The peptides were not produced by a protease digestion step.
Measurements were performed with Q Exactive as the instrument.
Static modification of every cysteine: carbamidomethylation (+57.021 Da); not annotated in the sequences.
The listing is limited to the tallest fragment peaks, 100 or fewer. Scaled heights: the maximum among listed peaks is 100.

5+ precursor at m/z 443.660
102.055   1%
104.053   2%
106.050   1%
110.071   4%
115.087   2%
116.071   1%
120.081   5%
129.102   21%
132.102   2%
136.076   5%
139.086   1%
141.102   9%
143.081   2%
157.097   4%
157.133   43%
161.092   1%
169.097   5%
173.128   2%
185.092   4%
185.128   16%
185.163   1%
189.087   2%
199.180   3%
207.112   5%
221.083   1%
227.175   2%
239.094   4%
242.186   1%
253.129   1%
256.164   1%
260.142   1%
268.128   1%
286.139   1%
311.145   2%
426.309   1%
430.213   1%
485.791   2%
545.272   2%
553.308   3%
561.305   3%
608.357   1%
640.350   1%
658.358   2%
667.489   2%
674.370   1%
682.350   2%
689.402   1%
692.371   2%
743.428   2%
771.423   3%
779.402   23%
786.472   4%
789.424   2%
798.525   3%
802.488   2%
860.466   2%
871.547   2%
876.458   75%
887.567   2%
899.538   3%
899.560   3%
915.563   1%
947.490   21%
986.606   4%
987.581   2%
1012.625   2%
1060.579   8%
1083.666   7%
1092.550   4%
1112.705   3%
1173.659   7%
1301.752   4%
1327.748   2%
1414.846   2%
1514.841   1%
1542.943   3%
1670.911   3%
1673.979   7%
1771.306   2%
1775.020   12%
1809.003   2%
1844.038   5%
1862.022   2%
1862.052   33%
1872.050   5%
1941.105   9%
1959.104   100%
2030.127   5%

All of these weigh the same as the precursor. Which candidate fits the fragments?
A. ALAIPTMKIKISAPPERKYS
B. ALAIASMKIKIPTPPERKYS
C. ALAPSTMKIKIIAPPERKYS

The answer is C.

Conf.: confident
Fragment annotation: immonium E 102.055, immonium M 104.053, y1 106.050, immonium Y 136.076, internal AP-CO 141.102, internal PS-CO 157.097, a2 157.133, internal ST-CO 161.092, internal AP 169.097, internal PS 185.092, b2 185.128, internal ST 189.087, internal II-CO 199.180, internal II 227.175, internal KI 242.186, b3 256.164, internal MK 260.142, internal PST-H2O 268.128, internal PST 286.139, internal KIIA 426.309, y7-NH3++ 430.213, internal PSTMK 545.272, y4 553.308, internal PSTMKI 658.358, y5 682.350, y6 779.402, y7 876.458, y8 947.490, y9 1060.579, y10 1173.659, y11 1301.752, y12 1414.846, y13 1542.943, y14 1673.979, y15 1775.020, y16-H2O 1844.038, y16 1862.052, y17-H2O 1941.105, y17 1959.104, y18 2030.127